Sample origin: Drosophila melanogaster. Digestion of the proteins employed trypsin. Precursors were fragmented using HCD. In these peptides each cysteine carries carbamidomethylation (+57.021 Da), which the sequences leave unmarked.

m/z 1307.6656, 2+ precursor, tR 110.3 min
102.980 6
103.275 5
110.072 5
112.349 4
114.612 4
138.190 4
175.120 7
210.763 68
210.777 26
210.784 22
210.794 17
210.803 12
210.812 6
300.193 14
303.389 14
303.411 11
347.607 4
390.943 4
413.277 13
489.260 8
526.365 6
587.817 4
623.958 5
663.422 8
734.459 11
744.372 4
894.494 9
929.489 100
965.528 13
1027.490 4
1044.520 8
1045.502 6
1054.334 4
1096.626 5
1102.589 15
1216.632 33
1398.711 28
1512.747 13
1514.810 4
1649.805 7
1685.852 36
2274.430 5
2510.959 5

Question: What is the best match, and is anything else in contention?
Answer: {"SIVLLHACAHNPTGVDPTLEQWR": "99%"}

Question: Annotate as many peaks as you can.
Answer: y7 = 929.49, b16 = 1685.85, b11 = 1216.63, y12 = 1398.71, b10 = 1102.59, b3 = 300.19, b9 = 965.53, b4 = 413.28, y13 = 1512.75, b7 = 734.46, b8 = 894.49, b6 = 663.42, y8 = 1044.52, y3 = 489.26, y1 = 175.12, y14 = 1649.81, b5 = 526.37, imm H = 110.07, y8-NH3 = 1027.49

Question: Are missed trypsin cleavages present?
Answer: There are none.

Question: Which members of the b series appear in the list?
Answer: b3, b4, b5, b6, b7, b8, b9, b10, b11 and b16.

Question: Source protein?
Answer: Aspartate aminotransferase (Got2-RA, H5V866), residues 207 to 229 (shared; other genes: 1).

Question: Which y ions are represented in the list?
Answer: y1, y3, y7, y8, y12, y13 and y14.